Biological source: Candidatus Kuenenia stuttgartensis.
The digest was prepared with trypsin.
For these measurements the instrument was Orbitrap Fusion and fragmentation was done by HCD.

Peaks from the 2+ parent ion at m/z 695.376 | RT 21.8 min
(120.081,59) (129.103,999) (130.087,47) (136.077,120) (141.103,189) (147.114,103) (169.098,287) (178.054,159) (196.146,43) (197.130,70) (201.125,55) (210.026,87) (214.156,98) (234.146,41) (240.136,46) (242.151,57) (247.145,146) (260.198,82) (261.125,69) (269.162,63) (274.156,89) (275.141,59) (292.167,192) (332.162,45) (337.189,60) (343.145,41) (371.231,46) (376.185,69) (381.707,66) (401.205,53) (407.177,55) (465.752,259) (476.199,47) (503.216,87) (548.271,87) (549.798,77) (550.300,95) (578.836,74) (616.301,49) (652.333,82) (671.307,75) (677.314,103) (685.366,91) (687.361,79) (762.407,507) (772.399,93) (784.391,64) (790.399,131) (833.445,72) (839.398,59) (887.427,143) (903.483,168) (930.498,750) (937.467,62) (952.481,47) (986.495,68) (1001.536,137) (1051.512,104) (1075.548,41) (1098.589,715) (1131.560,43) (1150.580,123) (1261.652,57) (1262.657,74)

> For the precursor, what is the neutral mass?
1388.737 Da, which is the difference m/z − 1.00728 multiplied by 2.

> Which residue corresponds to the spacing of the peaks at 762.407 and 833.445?
Subtraction gives 71.038, which matches the residue mass of alanine (A) (71.037).

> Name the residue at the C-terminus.
K, lysine.

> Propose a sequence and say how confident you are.
  KYPAPAPFEEIK (0.99)

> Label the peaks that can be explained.
120.081: imm(F)
129.103: y1-H2O
130.087: y1-NH3
136.077: imm(Y)
141.103: PA-CO internal
147.114: y1
169.098: PA internal
240.136: APA internal
260.198: y2
261.125: YP internal
274.156: b2-H2O
275.141: b2-NH3
292.167: b2
332.162: YPA internal
337.189: PAPA internal
371.231: y3-H2O
381.707: y6++
465.752: y8++
503.216: PFEE internal
549.798: y10++
550.300: y10++ M+1
616.301: PFEEI internal
671.307: PAPFEE internal
762.407: y6
833.445: y7
930.498: y8
1001.536: y9
1098.589: y10
1261.652: y11
1262.657: y11 M+1